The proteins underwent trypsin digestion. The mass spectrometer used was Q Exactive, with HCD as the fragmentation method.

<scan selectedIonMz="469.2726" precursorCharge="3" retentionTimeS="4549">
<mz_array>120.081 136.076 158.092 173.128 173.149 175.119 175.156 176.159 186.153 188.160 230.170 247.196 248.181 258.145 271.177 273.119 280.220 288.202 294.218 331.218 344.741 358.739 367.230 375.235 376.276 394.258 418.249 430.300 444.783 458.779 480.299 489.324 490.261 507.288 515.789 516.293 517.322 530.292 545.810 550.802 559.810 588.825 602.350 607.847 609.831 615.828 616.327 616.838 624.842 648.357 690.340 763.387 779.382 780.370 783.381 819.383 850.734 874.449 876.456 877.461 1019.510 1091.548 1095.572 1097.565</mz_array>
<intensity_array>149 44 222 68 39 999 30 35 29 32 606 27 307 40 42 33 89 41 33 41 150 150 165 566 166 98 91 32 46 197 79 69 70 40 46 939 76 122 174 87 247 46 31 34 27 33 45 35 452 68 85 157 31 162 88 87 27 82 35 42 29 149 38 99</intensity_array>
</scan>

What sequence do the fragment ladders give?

The neutral mass of the precursor (m/z 469.2726, 3+) is 1404.796 Da.

y ladder, starting at 19.018 for water plus a proton, read from the C-terminus:
y1 175.119: +156.101 = R
y2 288.202: +113.083 = L/I
y3 375.235: +87.033 = S
y4 490.261: +115.026 = D
y6 690.340: +200.079 = a gap that fits A + E (order open)
y7 819.383: +129.043 = E
Final y -> MH+: 586.42 = K(+229.16) with the terminal +229.16

Partial sequence: (tmt)-K(tmt)E[200.079 Da]DSLR. Each L may be isoleucine.

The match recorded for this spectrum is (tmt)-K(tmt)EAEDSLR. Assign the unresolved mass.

AE accounts for the 200.079 gap (calc. 200.080).
The whole peptide comes to 1404.798 Da, against 1404.796 measured.

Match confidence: confident, 99%
Peak annotations:
175.119 y(1)
288.202 y(2)
375.235 y(3)
490.261 y(4)
690.340 y(6)
819.383 y(7)
294.218 b(1)^2+
358.739 b(2)^2+
394.258 b(3)^2+
458.779 b(4)^2+
516.293 b(5)^2+
559.810 b(6)^2+
158.092 y(1)-NH3
271.177 y(2)-NH3
507.288 b(5)-H2O^2+
550.802 b(6)-H2O^2+
230.170 intact tag